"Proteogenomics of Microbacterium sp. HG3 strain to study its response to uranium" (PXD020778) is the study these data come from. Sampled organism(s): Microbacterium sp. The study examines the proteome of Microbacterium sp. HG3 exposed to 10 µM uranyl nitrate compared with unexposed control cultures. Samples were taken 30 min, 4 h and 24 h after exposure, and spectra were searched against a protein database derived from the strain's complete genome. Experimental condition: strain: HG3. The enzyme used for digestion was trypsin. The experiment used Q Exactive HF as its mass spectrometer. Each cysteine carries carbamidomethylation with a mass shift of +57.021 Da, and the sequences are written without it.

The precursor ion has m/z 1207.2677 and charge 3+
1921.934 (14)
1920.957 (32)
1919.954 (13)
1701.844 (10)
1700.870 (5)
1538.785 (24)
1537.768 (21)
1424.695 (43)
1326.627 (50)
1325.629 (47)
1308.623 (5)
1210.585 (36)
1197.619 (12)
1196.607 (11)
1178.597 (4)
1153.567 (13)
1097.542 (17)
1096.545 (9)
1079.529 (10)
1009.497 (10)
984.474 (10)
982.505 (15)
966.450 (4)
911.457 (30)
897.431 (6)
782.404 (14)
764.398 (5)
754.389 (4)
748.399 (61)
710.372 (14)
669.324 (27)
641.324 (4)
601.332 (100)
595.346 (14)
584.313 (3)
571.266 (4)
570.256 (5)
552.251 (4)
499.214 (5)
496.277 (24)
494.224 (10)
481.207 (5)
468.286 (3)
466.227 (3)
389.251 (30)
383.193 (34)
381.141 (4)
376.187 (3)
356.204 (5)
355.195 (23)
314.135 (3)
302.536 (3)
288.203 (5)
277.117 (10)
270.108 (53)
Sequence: AGGPTDAVIDSLVEVFEPGDIIVDGGNAYFPDTIR
Reliability: 0.99
Mods: none
Error: +2.3 ppm
Bonds covered: 21 of 34
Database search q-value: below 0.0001
Fragment annotation: 270.11 PGD internal, 277.12 FE internal, 288.20 y2+, 314.14 PTD internal, 376.19 EVF internal, 383.19 PGDI internal, 389.25 y3+, 481.21 b6-H2O+, 496.28 PGDII internal, 499.21 b6+, 552.25 b7-H2O+, 570.26 b7+, 584.31 y5-NH3+, 595.35 PGDIIV internal, 601.33 y5+, 641.32 a8+, 669.32 b8+, 748.40 y6+, 764.40 b9-H2O+, 782.40 b9+, 897.43 b10+, 911.46 y7+, 966.45 b11-H2O+, 982.51 y8+, 984.47 b11+, 1079.53 b12-H2O+, 1096.55 y9+, 1097.54 b12+, 1153.57 y10+, 1178.60 b13-H2O+, 1196.61 b13+, 1197.62 b13+ 13C, 1210.59 y11+, 1325.63 y12+, 1326.63 y12+ 13C, 1424.70 y13+, 1537.77 y14+, 1700.87 b17+, 1919.95 y18+